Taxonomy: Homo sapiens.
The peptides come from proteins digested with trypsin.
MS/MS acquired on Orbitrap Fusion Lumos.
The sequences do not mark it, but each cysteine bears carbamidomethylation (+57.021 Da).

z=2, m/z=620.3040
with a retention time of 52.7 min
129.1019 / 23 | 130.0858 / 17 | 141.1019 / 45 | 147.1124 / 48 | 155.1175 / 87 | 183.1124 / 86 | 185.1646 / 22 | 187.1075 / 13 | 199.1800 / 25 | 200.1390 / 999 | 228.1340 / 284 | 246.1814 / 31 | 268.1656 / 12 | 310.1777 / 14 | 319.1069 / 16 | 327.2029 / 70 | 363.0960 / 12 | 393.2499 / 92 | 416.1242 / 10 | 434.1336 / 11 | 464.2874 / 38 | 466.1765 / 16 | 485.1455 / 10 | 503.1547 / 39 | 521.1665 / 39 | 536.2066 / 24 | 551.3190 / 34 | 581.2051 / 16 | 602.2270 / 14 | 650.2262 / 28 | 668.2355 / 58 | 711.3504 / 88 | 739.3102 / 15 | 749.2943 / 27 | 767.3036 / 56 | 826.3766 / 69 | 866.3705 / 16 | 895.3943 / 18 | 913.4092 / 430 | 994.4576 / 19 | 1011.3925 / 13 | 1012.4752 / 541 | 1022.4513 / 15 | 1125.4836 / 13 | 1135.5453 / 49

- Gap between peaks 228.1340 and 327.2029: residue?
  A gap of 99.0689 fits valine (V), residue mass 99.0684.

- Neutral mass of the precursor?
  Applying (m/z − 1.00728) × 2 yields 1238.593 Da.

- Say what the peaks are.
  129.1019 y1-18, 130.0858 y1-17, 147.1124 y1, 187.1075 internal VS, 200.1390 a2, 228.1340 b2, 246.1814 y2, 310.1777 b3-17, 319.1069 internal CSA, 327.2029 b3, 363.0960 internal SDC, 393.2499 y3, 434.1336 internal DCSA, 464.2874 y4, 466.1765 internal CSAF, 551.3190 y5, 711.3504 y6, 826.3766 y7, 895.3943 y8-18, 913.4092 y8, 994.4576 y9-18, 1012.4752 y9

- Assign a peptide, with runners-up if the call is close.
  NIVSDCSAFVK
Confidence: almost certain, 99%
Next best: none found